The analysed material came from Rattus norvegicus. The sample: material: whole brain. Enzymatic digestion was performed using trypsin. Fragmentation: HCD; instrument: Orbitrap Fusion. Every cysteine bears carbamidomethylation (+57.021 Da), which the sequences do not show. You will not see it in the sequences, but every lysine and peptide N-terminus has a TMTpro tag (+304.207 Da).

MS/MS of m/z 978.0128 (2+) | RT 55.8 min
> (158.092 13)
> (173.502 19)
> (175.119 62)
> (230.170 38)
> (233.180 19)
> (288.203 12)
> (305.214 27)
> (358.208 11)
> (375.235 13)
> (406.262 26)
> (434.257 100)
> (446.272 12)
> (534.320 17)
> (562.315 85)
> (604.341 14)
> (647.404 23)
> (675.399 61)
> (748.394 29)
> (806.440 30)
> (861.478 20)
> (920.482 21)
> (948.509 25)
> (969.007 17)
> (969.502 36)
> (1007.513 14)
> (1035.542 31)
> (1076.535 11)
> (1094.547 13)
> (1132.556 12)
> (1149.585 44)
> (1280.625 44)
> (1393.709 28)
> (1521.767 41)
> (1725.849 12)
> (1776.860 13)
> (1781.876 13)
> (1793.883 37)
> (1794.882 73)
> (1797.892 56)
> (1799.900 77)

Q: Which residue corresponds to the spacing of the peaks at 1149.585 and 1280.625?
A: gap=131.040; residue=methionine (M); residue mass=131.040

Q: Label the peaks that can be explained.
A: b1 at 434.257; b2 at 562.315; y1 at 175.119; b3 at 675.399; y12 at 1149.585; y13 at 1280.625; y15 at 1521.767; p-17^2 at 969.502; y11 at 1035.542; b4 at 806.440; y8 at 748.394; y14 at 1393.709; cleaved tag at 305.214; a1 at 406.262; y10 at 948.509; a3 at 647.404; b5 at 920.482; y9 at 861.478; p-18^2 at 969.007; a2 at 534.320; b6 at 1007.513; y6 at 604.341; b7 at 1094.547; y1-17 at 158.092; y3 at 375.235; y2 at 288.203; y4 at 446.272; y12-17 at 1132.556; b7-18 at 1076.535; y3-17 at 358.208

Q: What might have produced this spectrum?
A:
1. EQLMNSSLGSGTASLR, almost certain, 99%

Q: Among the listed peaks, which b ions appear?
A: b1, b2, b3, b4, b5, b6 and b7.

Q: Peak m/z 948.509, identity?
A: The peak at m/z 948.509 comes from y10, that is, the last 10 residues (SLGSGTASLR), charge 1+.

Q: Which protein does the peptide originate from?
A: Disks large homolog 4 (Dlg4, P31016), residues 409 to 424.